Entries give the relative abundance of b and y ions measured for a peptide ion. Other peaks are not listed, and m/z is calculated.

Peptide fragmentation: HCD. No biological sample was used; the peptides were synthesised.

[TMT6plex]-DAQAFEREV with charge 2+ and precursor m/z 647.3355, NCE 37
• m/z = 118.086, RelativeIntensity = 5, ann = y1
• m/z = 247.129, RelativeIntensity = 4, ann = y2
• m/z = 345.197, RelativeIntensity = 68, ann = b1
• m/z = 403.230, RelativeIntensity = 45, ann = y3
• m/z = 416.234, RelativeIntensity = 23, ann = b2
• m/z = 524.275, RelativeIntensity = 57, ann = b7++
• m/z = 532.273, RelativeIntensity = 7, ann = y4
• m/z = 544.293, RelativeIntensity = 62, ann = b3
• m/z = 588.796, RelativeIntensity = 23, ann = b8++
• m/z = 615.330, RelativeIntensity = 100, ann = b4
• m/z = 679.341, RelativeIntensity = 11, ann = y5
• m/z = 750.378, RelativeIntensity = 16, ann = y6
• m/z = 762.398, RelativeIntensity = 52, ann = b5
• m/z = 878.437, RelativeIntensity = 11, ann = y7
• m/z = 891.441, RelativeIntensity = 39, ann = b6
• m/z = 949.474, RelativeIntensity = 73, ann = y8

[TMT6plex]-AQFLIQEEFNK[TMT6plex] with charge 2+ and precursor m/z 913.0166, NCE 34
• m/z = 301.207, RelativeIntensity = 50, ann = b1
• m/z = 376.276, RelativeIntensity = 38, ann = y1
• m/z = 429.266, RelativeIntensity = 75, ann = b2
• m/z = 490.319, RelativeIntensity = 25, ann = y2
• m/z = 576.334, RelativeIntensity = 75, ann = b3
• m/z = 637.387, RelativeIntensity = 38, ann = y3
• m/z = 689.418, RelativeIntensity = 100, ann = b4
• m/z = 766.430, RelativeIntensity = 38, ann = y4
• m/z = 802.502, RelativeIntensity = 62, ann = b5
• m/z = 895.472, RelativeIntensity = 25, ann = y5
• m/z = 930.561, RelativeIntensity = 25, ann = b6
• m/z = 1023.531, RelativeIntensity = 38, ann = y6
• m/z = 1059.604, RelativeIntensity = 12, ann = b7
• m/z = 1136.615, RelativeIntensity = 38, ann = y7
• m/z = 1188.646, RelativeIntensity = 12, ann = b8
• m/z = 1249.699, RelativeIntensity = 25, ann = y8
• m/z = 1396.767, RelativeIntensity = 12, ann = y9

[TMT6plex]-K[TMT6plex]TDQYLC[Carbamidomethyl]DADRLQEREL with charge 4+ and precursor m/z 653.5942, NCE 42
• m/z = 132.102, RelativeIntensity = 6, ann = y1
• m/z = 294.218, RelativeIntensity = 8, ann = b1++
• m/z = 344.742, RelativeIntensity = 3, ann = b2++
• m/z = 402.255, RelativeIntensity = 100, ann = b3++
• m/z = 417.246, RelativeIntensity = 13, ann = y3
• m/z = 466.284, RelativeIntensity = 47, ann = b4++
• m/z = 472.270, RelativeIntensity = 17, ann = y7++
• m/z = 546.288, RelativeIntensity = 9, ann = y4
• m/z = 547.816, RelativeIntensity = 36, ann = b5++
• m/z = 565.302, RelativeIntensity = 22, ann = y9++
• m/z = 587.428, RelativeIntensity = 4, ann = b1
• m/z = 604.358, RelativeIntensity = 14, ann = b6++
• m/z = 608.982, RelativeIntensity = 2, ann = b11+++
• m/z = 622.815, RelativeIntensity = 2, ann = y10++
• m/z = 674.347, RelativeIntensity = 16, ann = y5
• m/z = 684.373, RelativeIntensity = 2, ann = b7++
• m/z = 689.363, RelativeIntensity = 2, ann = b13+++
• m/z = 702.830, RelativeIntensity = 4, ann = y11++
• m/z = 732.377, RelativeIntensity = 3, ann = b14+++
• m/z = 741.887, RelativeIntensity = 14, ann = b8++
• m/z = 759.372, RelativeIntensity = 2, ann = y12++
• m/z = 787.431, RelativeIntensity = 12, ann = y6
• m/z = 803.503, RelativeIntensity = 6, ann = b3
• m/z = 827.425, RelativeIntensity = 2, ann = b16+++
• m/z = 834.919, RelativeIntensity = 2, ann = b10++
• m/z = 840.904, RelativeIntensity = 2, ann = y13++
• m/z = 904.933, RelativeIntensity = 5, ann = y14++
• m/z = 931.561, RelativeIntensity = 3, ann = b4
• m/z = 943.532, RelativeIntensity = 2, ann = y7

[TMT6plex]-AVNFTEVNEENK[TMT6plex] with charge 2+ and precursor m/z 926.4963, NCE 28
• m/z = 301.207, RelativeIntensity = 96, ann = b1
• m/z = 376.276, RelativeIntensity = 38, ann = y1
• m/z = 400.276, RelativeIntensity = 100, ann = b2
• m/z = 490.319, RelativeIntensity = 61, ann = y2
• m/z = 514.319, RelativeIntensity = 57, ann = b3
• m/z = 619.361, RelativeIntensity = 46, ann = y3
• m/z = 661.387, RelativeIntensity = 55, ann = b4
• m/z = 748.404, RelativeIntensity = 28, ann = y4
• m/z = 762.435, RelativeIntensity = 33, ann = b5
• m/z = 862.447, RelativeIntensity = 79, ann = y5
• m/z = 891.477, RelativeIntensity = 62, ann = b6
• m/z = 961.515, RelativeIntensity = 55, ann = y6
• m/z = 990.546, RelativeIntensity = 50, ann = b7
• m/z = 1090.558, RelativeIntensity = 30, ann = y7
• m/z = 1104.589, RelativeIntensity = 16, ann = b8
• m/z = 1191.605, RelativeIntensity = 63, ann = y8
• m/z = 1233.631, RelativeIntensity = 27, ann = b9
• m/z = 1338.674, RelativeIntensity = 37, ann = y9
• m/z = 1362.674, RelativeIntensity = 32, ann = b10
• m/z = 1452.717, RelativeIntensity = 48, ann = y10
• m/z = 1476.717, RelativeIntensity = 16, ann = b11
• m/z = 1551.785, RelativeIntensity = 25, ann = y11

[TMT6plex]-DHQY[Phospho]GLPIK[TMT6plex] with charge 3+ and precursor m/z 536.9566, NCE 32
• m/z = 293.710, RelativeIntensity = 40, ann = y3++
• m/z = 305.661, RelativeIntensity = 12, ann = b3++
• m/z = 345.197, RelativeIntensity = 3, ann = b1
• m/z = 350.252, RelativeIntensity = 1, ann = y4++
• m/z = 376.276, RelativeIntensity = 28, ann = y1
• m/z = 427.176, RelativeIntensity = 28, ann = b4++
• m/z = 455.687, RelativeIntensity = 100, ann = b5++
• m/z = 482.256, RelativeIntensity = 15, ann = b2
• m/z = 489.360, RelativeIntensity = 15, ann = y2
• m/z = 512.229, RelativeIntensity = 17, ann = b6++
• m/z = 586.413, RelativeIntensity = 76, ann = y3
• m/z = 610.315, RelativeIntensity = 3, ann = b3
• m/z = 699.497, RelativeIntensity = 2, ann = y4
• m/z = 756.518, RelativeIntensity = 4, ann = y5
• m/z = 910.366, RelativeIntensity = 6, ann = b5
• m/z = 999.548, RelativeIntensity = 1, ann = y6
• m/z = 1023.450, RelativeIntensity = 9, ann = b6

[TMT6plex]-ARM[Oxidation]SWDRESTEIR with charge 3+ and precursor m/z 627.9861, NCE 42
• m/z = 175.119, RelativeIntensity = 71, ann = y1
• m/z = 229.158, RelativeIntensity = 5, ann = b2++
• m/z = 288.203, RelativeIntensity = 100, ann = y2
• m/z = 301.207, RelativeIntensity = 8, ann = b1
• m/z = 417.246, RelativeIntensity = 3, ann = y3
• m/z = 445.738, RelativeIntensity = 27, ann = y7++
• m/z = 457.308, RelativeIntensity = 4, ann = b2
• m/z = 503.252, RelativeIntensity = 3, ann = y8++
• m/z = 518.293, RelativeIntensity = 6, ann = y4
• m/z = 596.291, RelativeIntensity = 15, ann = y9++
• m/z = 605.325, RelativeIntensity = 17, ann = y5
• m/z = 639.807, RelativeIntensity = 10, ann = y10++
• m/z = 734.368, RelativeIntensity = 19, ann = y6

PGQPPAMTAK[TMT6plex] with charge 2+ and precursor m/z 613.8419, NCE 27
• m/z = 283.140, RelativeIntensity = 22, ann = b3
• m/z = 376.276, RelativeIntensity = 3, ann = y1
• m/z = 380.193, RelativeIntensity = 7, ann = b4
• m/z = 424.249, RelativeIntensity = 3, ann = y6++
• m/z = 447.313, RelativeIntensity = 3, ann = y2
• m/z = 472.775, RelativeIntensity = 100, ann = y7++
• m/z = 536.805, RelativeIntensity = 2, ann = y8++
• m/z = 548.283, RelativeIntensity = 2, ann = b6
• m/z = 548.361, RelativeIntensity = 7, ann = y3
• m/z = 750.438, RelativeIntensity = 2, ann = y5
• m/z = 847.491, RelativeIntensity = 10, ann = y6
• m/z = 944.544, RelativeIntensity = 17, ann = y7

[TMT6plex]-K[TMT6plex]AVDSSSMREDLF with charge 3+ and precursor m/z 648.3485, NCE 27
• m/z = 166.086, RelativeIntensity = 12, ann = y1
• m/z = 279.170, RelativeIntensity = 3, ann = y2
• m/z = 294.218, RelativeIntensity = 9, ann = b1++
• m/z = 329.736, RelativeIntensity = 13, ann = b2++
• m/z = 379.270, RelativeIntensity = 23, ann = b3++
• m/z = 436.784, RelativeIntensity = 100, ann = b4++
• m/z = 480.300, RelativeIntensity = 6, ann = b5++
• m/z = 523.816, RelativeIntensity = 6, ann = b6++
• m/z = 567.332, RelativeIntensity = 9, ann = b7++
• m/z = 632.852, RelativeIntensity = 13, ann = b8++
• m/z = 832.938, RelativeIntensity = 4, ann = b11++
• m/z = 889.480, RelativeIntensity = 3, ann = b12++
• m/z = 897.413, RelativeIntensity = 3, ann = y7
• m/z = 984.445, RelativeIntensity = 1, ann = y8
• m/z = 1071.478, RelativeIntensity = 20, ann = y9
• m/z = 1186.505, RelativeIntensity = 6, ann = y10
• m/z = 1285.573, RelativeIntensity = 1, ann = y11

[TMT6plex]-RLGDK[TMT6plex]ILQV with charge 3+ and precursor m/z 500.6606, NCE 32
• m/z = 118.086, RelativeIntensity = 17, ann = y1
• m/z = 193.639, RelativeIntensity = 12, ann = b1++
• m/z = 246.145, RelativeIntensity = 22, ann = y2
• m/z = 336.206, RelativeIntensity = 100, ann = b4++
• m/z = 359.229, RelativeIntensity = 5, ann = y3
• m/z = 386.271, RelativeIntensity = 5, ann = b1
• m/z = 514.834, RelativeIntensity = 12, ann = b5++
• m/z = 556.377, RelativeIntensity = 5, ann = b3
• m/z = 571.377, RelativeIntensity = 46, ann = b6++
• m/z = 627.919, RelativeIntensity = 73, ann = b7++
• m/z = 691.948, RelativeIntensity = 32, ann = b8++
• m/z = 829.571, RelativeIntensity = 27, ann = y5

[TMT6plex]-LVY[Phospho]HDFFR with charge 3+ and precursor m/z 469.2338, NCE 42
• m/z = 175.119, RelativeIntensity = 47, ann = y1
• m/z = 322.187, RelativeIntensity = 15, ann = y2
• m/z = 343.254, RelativeIntensity = 100, ann = b1
• m/z = 361.174, RelativeIntensity = 10, ann = y5++
• m/z = 411.709, RelativeIntensity = 12, ann = b4++
• m/z = 442.323, RelativeIntensity = 75, ann = b2
• m/z = 469.256, RelativeIntensity = 52, ann = y3
• m/z = 482.689, RelativeIntensity = 5, ann = y6++
• m/z = 532.224, RelativeIntensity = 2, ann = y7++
• m/z = 584.283, RelativeIntensity = 42, ann = y4
• m/z = 685.352, RelativeIntensity = 19, ann = b3
• m/z = 721.342, RelativeIntensity = 12, ann = y5
• m/z = 964.371, RelativeIntensity = 4, ann = y6
• m/z = 1063.440, RelativeIntensity = 2, ann = y7

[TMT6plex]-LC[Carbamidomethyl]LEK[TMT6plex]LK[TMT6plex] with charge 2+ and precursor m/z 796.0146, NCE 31
• m/z = 343.254, RelativeIntensity = 91, ann = b1
• m/z = 376.276, RelativeIntensity = 100, ann = y1
• m/z = 488.334, RelativeIntensity = 5, ann = y4++
• m/z = 489.360, RelativeIntensity = 45, ann = y2
• m/z = 503.285, RelativeIntensity = 43, ann = b2
• m/z = 544.876, RelativeIntensity = 11, ann = y5++
• m/z = 551.838, RelativeIntensity = 21, ann = b5++
• m/z = 608.380, RelativeIntensity = 39, ann = b6++
• m/z = 616.369, RelativeIntensity = 28, ann = b3
• m/z = 624.891, RelativeIntensity = 42, ann = y6++
• m/z = 745.412, RelativeIntensity = 58, ann = b4
• m/z = 846.618, RelativeIntensity = 69, ann = y3
• m/z = 975.660, RelativeIntensity = 47, ann = y4
• m/z = 1088.744, RelativeIntensity = 37, ann = y5
• m/z = 1102.669, RelativeIntensity = 46, ann = b5
• m/z = 1215.754, RelativeIntensity = 54, ann = b6
• m/z = 1248.775, RelativeIntensity = 91, ann = y6

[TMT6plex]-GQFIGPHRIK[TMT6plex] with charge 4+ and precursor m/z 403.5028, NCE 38
• m/z = 287.192, RelativeIntensity = 25, ann = b1
• m/z = 293.862, RelativeIntensity = 3, ann = y5+++
• m/z = 312.870, RelativeIntensity = 3, ann = y6+++
• m/z = 323.234, RelativeIntensity = 4, ann = y3++
• m/z = 376.276, RelativeIntensity = 30, ann = y1
• m/z = 391.764, RelativeIntensity = 16, ann = y4++
• m/z = 415.250, RelativeIntensity = 97, ann = b2
• m/z = 440.290, RelativeIntensity = 23, ann = y5++
• m/z = 468.801, RelativeIntensity = 100, ann = y6++
• m/z = 489.360, RelativeIntensity = 16, ann = y2
• m/z = 525.343, RelativeIntensity = 17, ann = y7++
• m/z = 562.319, RelativeIntensity = 44, ann = b3

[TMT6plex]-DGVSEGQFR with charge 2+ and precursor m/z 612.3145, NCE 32
• m/z = 175.119, RelativeIntensity = 37, ann = y1
• m/z = 322.187, RelativeIntensity = 5, ann = y2
• m/z = 345.197, RelativeIntensity = 100, ann = b1
• m/z = 402.219, RelativeIntensity = 7, ann = b2
• m/z = 450.246, RelativeIntensity = 1, ann = y3
• m/z = 501.287, RelativeIntensity = 22, ann = b3
• m/z = 507.267, RelativeIntensity = 47, ann = y4
• m/z = 588.319, RelativeIntensity = 18, ann = b4
• m/z = 636.310, RelativeIntensity = 4, ann = y5
• m/z = 717.362, RelativeIntensity = 45, ann = b5
• m/z = 723.342, RelativeIntensity = 13, ann = y6
• m/z = 774.383, RelativeIntensity = 13, ann = b6
• m/z = 822.410, RelativeIntensity = 4, ann = y7
• m/z = 879.432, RelativeIntensity = 88, ann = y8
• m/z = 902.442, RelativeIntensity = 38, ann = b7
• m/z = 1049.510, RelativeIntensity = 15, ann = b8

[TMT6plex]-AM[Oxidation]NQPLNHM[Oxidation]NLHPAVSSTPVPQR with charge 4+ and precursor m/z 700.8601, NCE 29
• m/z = 175.119, RelativeIntensity = 11, ann = y1
• m/z = 298.679, RelativeIntensity = 5, ann = y5++
• m/z = 400.230, RelativeIntensity = 26, ann = y3
• m/z = 448.243, RelativeIntensity = 5, ann = b2
• m/z = 554.940, RelativeIntensity = 11, ann = b12+++
• m/z = 562.286, RelativeIntensity = 16, ann = b3
• m/z = 569.814, RelativeIntensity = 26, ann = y11++
• m/z = 587.291, RelativeIntensity = 5, ann = b13+++
• m/z = 596.352, RelativeIntensity = 100, ann = y5
• m/z = 610.970, RelativeIntensity = 21, ann = b14+++
• m/z = 634.320, RelativeIntensity = 5, ann = y17+++
• m/z = 638.344, RelativeIntensity = 5, ann = y12++
• m/z = 643.992, RelativeIntensity = 16, ann = b15+++
• m/z = 649.813, RelativeIntensity = 5, ann = b9++
• m/z = 690.344, RelativeIntensity = 42, ann = b4
• m/z = 697.399, RelativeIntensity = 21, ann = y6
• m/z = 706.834, RelativeIntensity = 16, ann = b10++
• m/z = 763.376, RelativeIntensity = 32, ann = b11++
• m/z = 784.431, RelativeIntensity = 26, ann = y7
• m/z = 831.906, RelativeIntensity = 32, ann = b12++
• m/z = 871.463, RelativeIntensity = 79, ann = y8
• m/z = 893.954, RelativeIntensity = 5, ann = y16++
• m/z = 900.481, RelativeIntensity = 5, ann = b6
• m/z = 950.976, RelativeIntensity = 11, ann = y17++
• m/z = 970.532, RelativeIntensity = 58, ann = y9
• m/z = 1014.524, RelativeIntensity = 11, ann = b7
• m/z = 1041.569, RelativeIntensity = 16, ann = y10
• m/z = 1056.044, RelativeIntensity = 5, ann = y19++
• m/z = 1138.621, RelativeIntensity = 37, ann = y11